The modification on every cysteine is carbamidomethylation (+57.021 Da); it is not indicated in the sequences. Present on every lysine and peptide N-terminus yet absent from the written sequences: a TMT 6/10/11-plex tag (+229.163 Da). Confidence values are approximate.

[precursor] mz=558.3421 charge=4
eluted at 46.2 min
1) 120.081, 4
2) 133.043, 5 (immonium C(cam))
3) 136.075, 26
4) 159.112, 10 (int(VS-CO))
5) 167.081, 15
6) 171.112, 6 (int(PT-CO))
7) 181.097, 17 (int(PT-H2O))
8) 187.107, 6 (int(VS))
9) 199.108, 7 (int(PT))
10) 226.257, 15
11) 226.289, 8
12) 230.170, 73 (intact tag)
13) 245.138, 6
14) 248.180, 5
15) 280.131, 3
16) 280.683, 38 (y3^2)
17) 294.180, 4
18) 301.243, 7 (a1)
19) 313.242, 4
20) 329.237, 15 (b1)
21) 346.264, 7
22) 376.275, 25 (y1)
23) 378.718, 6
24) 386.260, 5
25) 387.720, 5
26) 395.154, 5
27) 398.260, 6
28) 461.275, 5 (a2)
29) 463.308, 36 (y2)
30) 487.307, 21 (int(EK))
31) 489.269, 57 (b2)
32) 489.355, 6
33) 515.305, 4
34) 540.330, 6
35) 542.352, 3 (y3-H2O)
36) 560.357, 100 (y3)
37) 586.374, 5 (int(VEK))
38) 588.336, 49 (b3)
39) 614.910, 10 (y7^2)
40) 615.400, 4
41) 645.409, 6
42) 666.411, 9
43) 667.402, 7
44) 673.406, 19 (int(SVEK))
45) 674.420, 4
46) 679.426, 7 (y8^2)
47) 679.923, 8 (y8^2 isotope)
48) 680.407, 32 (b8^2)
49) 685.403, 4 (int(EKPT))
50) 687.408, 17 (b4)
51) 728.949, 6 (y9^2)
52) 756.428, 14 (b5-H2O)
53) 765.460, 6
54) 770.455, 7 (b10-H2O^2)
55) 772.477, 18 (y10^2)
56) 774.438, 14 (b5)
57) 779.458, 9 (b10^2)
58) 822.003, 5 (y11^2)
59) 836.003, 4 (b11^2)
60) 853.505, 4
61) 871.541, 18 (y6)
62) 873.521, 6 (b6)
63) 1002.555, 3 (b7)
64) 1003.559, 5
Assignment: VCVVSVEKPTLPSK
How sure: firm, 99%
PTMs: only the fixed ones; Calculated mass: 2229.3375 Da; Explained intensity: 79%; Source protein: DNA-directed RNA polymerase, mitochondrial (POLRMT, O00411); Residues: 412-425; Organism: Homo sapiens; Measured neutral mass: 2229.339 Da

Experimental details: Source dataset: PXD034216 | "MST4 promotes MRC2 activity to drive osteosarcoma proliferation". Species: Homo sapiens. Conditions of this sample: strain: SaOS-2; material: osteosarcoma cells; tmt mix: MST4 overexpression and empty vector control, three replicates each. The digest was prepared with trypsin. Instrument: Orbitrap Fusion, HCD.